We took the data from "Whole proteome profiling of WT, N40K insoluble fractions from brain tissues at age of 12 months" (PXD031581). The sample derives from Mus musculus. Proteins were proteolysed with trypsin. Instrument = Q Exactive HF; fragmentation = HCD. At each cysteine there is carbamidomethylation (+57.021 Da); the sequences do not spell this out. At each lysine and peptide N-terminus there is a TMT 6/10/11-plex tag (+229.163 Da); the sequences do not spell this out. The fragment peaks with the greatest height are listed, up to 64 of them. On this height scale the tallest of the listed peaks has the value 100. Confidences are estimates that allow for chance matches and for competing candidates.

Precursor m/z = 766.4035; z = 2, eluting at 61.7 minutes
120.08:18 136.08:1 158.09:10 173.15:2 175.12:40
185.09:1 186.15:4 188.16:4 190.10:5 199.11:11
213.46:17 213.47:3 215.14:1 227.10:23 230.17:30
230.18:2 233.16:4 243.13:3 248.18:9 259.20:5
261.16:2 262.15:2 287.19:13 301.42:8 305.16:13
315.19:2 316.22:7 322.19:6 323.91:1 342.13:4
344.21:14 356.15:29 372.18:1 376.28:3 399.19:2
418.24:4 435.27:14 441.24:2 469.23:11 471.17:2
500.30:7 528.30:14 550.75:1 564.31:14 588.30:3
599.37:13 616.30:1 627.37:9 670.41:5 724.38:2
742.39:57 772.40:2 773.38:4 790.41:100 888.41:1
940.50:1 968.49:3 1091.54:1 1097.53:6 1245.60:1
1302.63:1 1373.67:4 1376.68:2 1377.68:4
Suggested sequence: GGPSVDPEELFR
How sure: 99%
Modifications: only the fixed ones; Calculated monoisotopic mass: 1530.7881 Da; Error: +2.8 ppm; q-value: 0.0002; Taxon: Mus musculus; Precursor neutral mass: 1530.792 Da; Residues whose order the peaks leave open: P7-E8
Assigned peaks: 175.12 is y(1); 322.19 is y(2); 435.27 is y(3); 564.31 is y(4); 790.41 is y(6); 1091.54 is y(9); 1245.60 is y(11); 287.19 is b(1); 344.21 is b(2); 528.30 is b(4); 627.37 is b(5); 742.39 is b(6); 968.49 is b(8); 1097.53 is b(9); 158.09 is y(1)-NH3; 305.16 is y(2)-NH3; 418.24 is y(3)-NH3; 772.40 is y(6)-H2O; 773.38 is y(6)-NH3; 888.41 is y(7)-NH3; 724.38 is b(6)-H2O; 259.20 is a(1); 316.22 is a(2); 500.30 is a(4); 599.37 is a(5); 940.50 is a(8); 185.09 is int(PS); 199.11 is int(PE-CO); 215.14 is int(EL-CO); 227.10 is int(PE); 233.16 is int(LF-CO); 243.13 is int(EL); 261.16 is int(LF); 342.13 is int(DPE); 356.15 is int(PEE); 372.18 is int(EEL); 399.19 is int(PSVD); 469.23 is int(PEEL); 471.17 is int(DPEE); 616.30 is int(PEELF); 120.08 is F immonium; 230.17 is whole tag